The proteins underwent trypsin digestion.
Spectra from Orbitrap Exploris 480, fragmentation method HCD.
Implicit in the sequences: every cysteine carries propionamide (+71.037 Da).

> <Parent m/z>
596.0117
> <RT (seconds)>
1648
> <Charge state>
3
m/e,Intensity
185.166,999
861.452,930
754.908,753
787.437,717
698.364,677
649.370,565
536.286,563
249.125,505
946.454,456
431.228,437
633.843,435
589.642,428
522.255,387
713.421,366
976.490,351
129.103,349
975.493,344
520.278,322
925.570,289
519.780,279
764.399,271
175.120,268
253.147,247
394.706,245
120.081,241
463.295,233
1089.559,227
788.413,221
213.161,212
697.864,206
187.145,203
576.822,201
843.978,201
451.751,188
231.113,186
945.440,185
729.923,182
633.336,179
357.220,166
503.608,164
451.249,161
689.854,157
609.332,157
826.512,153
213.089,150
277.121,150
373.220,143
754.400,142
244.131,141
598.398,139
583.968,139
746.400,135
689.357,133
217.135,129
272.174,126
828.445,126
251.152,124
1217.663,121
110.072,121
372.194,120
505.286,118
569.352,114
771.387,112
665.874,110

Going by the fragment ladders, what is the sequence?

Precursor at m/z 596.0117 and 3+, hence neutral mass 1785.013 Da.

We read the y series from the C-terminus, starting from water plus a proton (19.018):
y1 175.120: +156.102 = R
y2 272.174: +97.054 = P
y3 373.220: +101.046 = T
y4 536.286: +163.066 = Y
y5 649.370: +113.084 = L/I
y6 764.399: +115.029 = D
y7 861.452: +97.053 = P
y8 976.490: +115.038 = D
y9 1089.559: +113.069 = L/I
y10 1217.663: +128.104 = K
The whole peptide (MH+) lies 568.36 above the last y ion, matching a stretch of undetermined residues

From a start of one proton (1.007), the b ions read from the N-terminal end:
b2 213.161: +212.154 = a gap that could be L/I + V
b ion 925.570: +712.409 = a stretch of undetermined residues

The complement of y 1217.663 lies 356.20 from b 213.161: a stretch of undetermined residues

That gives <212.154><356.20>KLDPDLYTPR; these steps do not settle the rest. L stands for leucine or isoleucine, which have the same mass.

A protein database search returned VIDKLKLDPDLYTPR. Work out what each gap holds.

- VI: calculated 212.152, observed 212.154
- DKL: calculated 356.206, observed 356.20
Whole peptide: calculated 1785.004 Da, measured 1785.013.

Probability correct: 99%
Fragment assignments: 175.120 is y1, 185.166 is a2, 213.089 is internal DP, 213.161 is b2, 244.131 is internal DK, 272.174 is y2, 373.220 is y3, 431.228 is y7 2+, 463.295 is b8 2+, 536.286 is y4, 609.332 is y10 2+, 649.370 is y5, 665.874 is y11 2+, 729.923 is y12 2+, 764.399 is y6, 787.437 is y13 2+, 843.978 is y14 2+, 861.452 is y7, 925.570 is b8, 976.490 is y8, 1089.559 is y9, 1217.663 is y10